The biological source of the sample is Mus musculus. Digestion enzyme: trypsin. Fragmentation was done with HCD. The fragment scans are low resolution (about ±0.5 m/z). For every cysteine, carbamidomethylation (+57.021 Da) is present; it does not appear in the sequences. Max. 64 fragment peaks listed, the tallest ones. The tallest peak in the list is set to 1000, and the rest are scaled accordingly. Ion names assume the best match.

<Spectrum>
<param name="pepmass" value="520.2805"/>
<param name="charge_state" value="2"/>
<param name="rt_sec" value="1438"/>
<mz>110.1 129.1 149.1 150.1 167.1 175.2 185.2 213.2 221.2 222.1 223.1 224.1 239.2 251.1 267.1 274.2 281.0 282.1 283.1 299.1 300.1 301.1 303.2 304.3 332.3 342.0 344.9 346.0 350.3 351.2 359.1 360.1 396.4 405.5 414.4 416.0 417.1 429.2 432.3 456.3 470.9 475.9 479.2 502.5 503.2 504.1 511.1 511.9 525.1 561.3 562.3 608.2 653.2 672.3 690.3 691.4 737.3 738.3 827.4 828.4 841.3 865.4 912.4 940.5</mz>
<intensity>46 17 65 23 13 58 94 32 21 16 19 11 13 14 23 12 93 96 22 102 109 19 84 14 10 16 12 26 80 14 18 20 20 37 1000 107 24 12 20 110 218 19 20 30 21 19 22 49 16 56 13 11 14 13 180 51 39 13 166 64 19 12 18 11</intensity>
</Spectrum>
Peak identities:
mz,ion
175.2,y1 +R
303.2,y2 +K
432.3,y3 +E
561.3,y4 +E
281.0,y4++
690.3,y5 +E
827.4,y6 +H
414.4,y6++
470.9,y7++ +L
213.2,b2 +VL
350.3,b3 +H
737.3,b6 +EEE
185.2,a2
110.1,imm(H)
351.2,b3 isotope
562.3,y4 isotope
691.4,y5 isotope
738.3,b6 isotope
828.4,y6 isotope
Top hit: VLHEEEKR (99%)
Elemental formula: C44H74N14O15
Theoretical neutral mass: 1038.5458 Da
Explained intensity: 64%
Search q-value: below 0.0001
Order not fixed by the main ion series: none